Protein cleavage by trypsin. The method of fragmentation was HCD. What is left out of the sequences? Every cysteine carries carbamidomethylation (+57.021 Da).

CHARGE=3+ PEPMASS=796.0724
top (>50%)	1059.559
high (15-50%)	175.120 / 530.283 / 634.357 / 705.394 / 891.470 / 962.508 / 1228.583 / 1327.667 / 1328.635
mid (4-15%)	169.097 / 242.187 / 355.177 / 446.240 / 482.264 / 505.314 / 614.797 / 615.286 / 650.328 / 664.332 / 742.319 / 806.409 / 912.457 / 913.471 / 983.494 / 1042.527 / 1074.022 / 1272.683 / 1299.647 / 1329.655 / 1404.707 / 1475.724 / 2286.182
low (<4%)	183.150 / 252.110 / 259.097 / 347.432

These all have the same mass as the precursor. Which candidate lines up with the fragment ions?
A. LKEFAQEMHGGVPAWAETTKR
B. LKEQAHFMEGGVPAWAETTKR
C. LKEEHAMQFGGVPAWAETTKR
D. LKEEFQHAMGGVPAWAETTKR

D; LKEEFQHAMGGVPAWAETTKR. Looking at matched b and y ions, we get 15 for A, 15 for B, 15 for C and 18 for D.

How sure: high
What each peak is: 169.097 int. PA, 175.120 y1, 242.187 b2, 355.177 int. PAW, 446.240 y7^2, 482.264 b4-H2O, 505.314 y4, 530.283 y9^2, 614.797 b11^2, 634.357 y5, 664.332 b12^2, 705.394 y6, 806.409 y15^2, 891.470 y7, 912.457 b7, 962.508 y8, 983.494 b8, 1042.527 y9-NH3, 1059.559 y9, 1228.583 b11, 1272.683 y12, 1327.667 b12